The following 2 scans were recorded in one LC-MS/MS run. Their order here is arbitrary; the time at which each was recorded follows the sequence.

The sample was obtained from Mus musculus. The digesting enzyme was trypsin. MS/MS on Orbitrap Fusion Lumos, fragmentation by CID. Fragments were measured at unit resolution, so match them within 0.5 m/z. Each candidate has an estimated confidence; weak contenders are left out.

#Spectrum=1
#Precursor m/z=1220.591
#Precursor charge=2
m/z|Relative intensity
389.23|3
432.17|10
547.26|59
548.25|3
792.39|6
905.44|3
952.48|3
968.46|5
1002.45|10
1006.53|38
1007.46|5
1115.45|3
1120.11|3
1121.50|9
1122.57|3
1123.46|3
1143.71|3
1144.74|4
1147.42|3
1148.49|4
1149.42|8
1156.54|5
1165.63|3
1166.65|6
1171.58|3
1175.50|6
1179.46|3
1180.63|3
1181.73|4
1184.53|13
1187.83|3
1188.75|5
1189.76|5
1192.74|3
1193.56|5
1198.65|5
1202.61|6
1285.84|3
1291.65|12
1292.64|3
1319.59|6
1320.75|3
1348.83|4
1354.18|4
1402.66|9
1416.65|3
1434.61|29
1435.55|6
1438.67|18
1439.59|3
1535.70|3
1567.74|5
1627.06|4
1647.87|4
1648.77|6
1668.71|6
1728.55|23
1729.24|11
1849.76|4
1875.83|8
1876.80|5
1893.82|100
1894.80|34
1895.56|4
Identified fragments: 389.23 = y3, 792.39 = y8, 905.44 = y9, 1006.53 = y10, 1291.65 = y13, 1438.67 = y14, 1567.74 = y15, 1668.71 = y16, 1893.82 = y18, 432.17 = b2, 547.26 = b3, 1002.45 = b7, 1149.42 = b8, 1319.59 = b10, 1434.61 = b11, 1535.70 = b12, 1648.77 = b13, 1849.76 = b16, 1875.83 = y18-H2O, 1416.65 = b11-H2O, 1121.50 = y11 or a8, 548.25 = b3 isotope, 1007.46 = y10 isotope, 1292.64 = y13 isotope, 1320.75 = b10 isotope, 1435.55 = b11 isotope, 1439.59 = y14 isotope, 1894.80 = y18 isotope
Interpretation: (tmt)-SDDPQTEFGLDTLGSGSDTIR (prob. 0.99)
Retention time: 160.2 min

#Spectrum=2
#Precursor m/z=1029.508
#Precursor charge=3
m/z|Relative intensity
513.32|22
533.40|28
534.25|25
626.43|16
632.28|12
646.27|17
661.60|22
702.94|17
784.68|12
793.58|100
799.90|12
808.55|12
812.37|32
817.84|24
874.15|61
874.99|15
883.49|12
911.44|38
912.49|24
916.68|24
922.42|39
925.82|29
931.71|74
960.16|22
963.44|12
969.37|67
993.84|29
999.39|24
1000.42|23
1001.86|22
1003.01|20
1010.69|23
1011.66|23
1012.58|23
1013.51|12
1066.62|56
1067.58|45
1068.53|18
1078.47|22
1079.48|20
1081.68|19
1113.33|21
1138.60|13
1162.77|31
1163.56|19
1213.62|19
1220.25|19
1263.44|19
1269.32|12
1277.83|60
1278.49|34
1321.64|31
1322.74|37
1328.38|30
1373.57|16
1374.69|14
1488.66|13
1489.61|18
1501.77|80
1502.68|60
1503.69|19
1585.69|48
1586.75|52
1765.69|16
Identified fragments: 533.40 = y4, 999.39 = y8, 1263.44 = y10, 632.28 = y10++, 1488.66 = y12, 1585.69 = y13, 793.58 = y13++, 513.32 = b3, 626.43 = b4, 812.37 = b6, 911.44 = b7, 1213.62 = b11, 1501.77 = b13, 799.90 = b14++, 1113.33 = b19++, 1162.77 = b20++, 1220.25 = b21++, 1277.83 = b22++, 931.71 = b24+++, 969.37 = b25+++, 1081.68 = b9-H2O, 1328.38 = b23++ or y24-H2O++, 1373.57 = b12 or y11-H2O, 1502.68 = b13 isotope, 1586.75 = y13 isotope
Interpretation: (tmt)-ALVIGEVTSGGC(cam)QPPQTYHVDDTHLY (prob. 0.99)
Retention time: 170.8 min